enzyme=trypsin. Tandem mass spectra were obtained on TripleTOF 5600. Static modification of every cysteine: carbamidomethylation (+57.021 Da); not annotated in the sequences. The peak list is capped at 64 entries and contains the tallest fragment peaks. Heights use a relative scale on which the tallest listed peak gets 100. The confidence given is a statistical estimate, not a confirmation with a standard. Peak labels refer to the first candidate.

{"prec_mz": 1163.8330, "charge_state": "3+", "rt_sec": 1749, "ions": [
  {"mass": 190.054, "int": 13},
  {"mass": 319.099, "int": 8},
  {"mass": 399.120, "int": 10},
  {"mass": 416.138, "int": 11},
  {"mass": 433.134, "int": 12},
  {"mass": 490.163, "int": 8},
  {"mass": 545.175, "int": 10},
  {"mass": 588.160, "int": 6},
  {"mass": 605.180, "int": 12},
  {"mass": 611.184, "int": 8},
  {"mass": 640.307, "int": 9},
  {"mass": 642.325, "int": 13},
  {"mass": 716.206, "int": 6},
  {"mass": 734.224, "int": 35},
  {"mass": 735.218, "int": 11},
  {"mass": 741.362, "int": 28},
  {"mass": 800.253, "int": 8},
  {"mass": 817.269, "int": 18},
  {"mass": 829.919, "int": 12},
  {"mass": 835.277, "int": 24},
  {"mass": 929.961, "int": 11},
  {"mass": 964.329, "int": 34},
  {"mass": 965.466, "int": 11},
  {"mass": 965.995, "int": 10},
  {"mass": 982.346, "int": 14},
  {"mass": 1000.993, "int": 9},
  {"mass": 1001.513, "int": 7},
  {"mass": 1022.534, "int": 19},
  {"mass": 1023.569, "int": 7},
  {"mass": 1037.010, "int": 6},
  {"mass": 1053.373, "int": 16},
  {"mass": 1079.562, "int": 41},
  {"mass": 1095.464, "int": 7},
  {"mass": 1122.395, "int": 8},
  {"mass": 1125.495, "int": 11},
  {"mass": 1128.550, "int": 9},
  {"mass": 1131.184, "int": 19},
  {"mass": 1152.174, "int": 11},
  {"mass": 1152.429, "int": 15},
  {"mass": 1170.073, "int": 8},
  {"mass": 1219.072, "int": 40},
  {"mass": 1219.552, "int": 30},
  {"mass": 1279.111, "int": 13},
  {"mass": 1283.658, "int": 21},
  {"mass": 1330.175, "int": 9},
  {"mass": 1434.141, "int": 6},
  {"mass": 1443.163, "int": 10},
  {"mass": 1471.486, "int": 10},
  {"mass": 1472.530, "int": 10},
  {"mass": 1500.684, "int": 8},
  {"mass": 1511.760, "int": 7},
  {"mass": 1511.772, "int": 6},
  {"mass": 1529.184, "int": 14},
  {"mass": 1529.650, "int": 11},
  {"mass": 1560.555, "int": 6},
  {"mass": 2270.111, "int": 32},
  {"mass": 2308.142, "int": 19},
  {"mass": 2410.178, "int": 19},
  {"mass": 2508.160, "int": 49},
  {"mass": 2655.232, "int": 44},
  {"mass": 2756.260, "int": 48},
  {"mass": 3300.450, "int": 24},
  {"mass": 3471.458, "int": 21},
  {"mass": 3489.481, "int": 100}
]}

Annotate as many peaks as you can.
640.307 is y7, 741.362 is y8, 1022.534 is y11, 1079.562 is y12, 1283.658 is y14, 642.325 is y14^2, 1511.760 is y16, 829.919 is y17^2, 929.961 is y19^2, 965.466 is y20^2, 1000.993 is y21^2, 2270.111 is y24, 1219.072 is y25^2, 2508.160 is y26, 2655.232 is y27, 2756.260 is y28, 1443.163 is y29^2, 1500.684 is y30^2, 1529.184 is y31^2, 3300.450 is y33, 190.054 is b1, 319.099 is b2, 433.134 is b3, 490.163 is b4, 605.180 is b5, 734.224 is b6, 835.277 is b7, 982.346 is b8, 1053.373 is b9, 1560.555 is b14, 1170.073 is y25-98^2, 2410.178 is y26-98, 1279.111 is y27-98^2, 1434.141 is y29-18^2, 588.160 is b5-17, 716.206 is b6-18, 817.269 is b7-18, 964.329 is b8-18, 1122.395 is b10-98, 1471.486 is b13-18, 1131.184 is p-98^3, 3489.481 is p

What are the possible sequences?
[+42.0106]-M[+15.9949]ENGDETFAS[+79.9663]PTAAAAEFDLGFGPALTNGGGHAK
Probability: 0.90
Could also be: [+42.0106]-M[+15.9949]ENGDETFASPT[+79.9663]AAAAEFDLGFGPALTNGGGHAK [0.05]

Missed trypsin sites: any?
Zero.

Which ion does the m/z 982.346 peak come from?
For m/z 982.346, the assignment is b8: the first 8 residues (MENGDETF), charge 1+.

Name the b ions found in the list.
b1, b2, b3, b4, b5, b6, b7, b8, b9 and b14.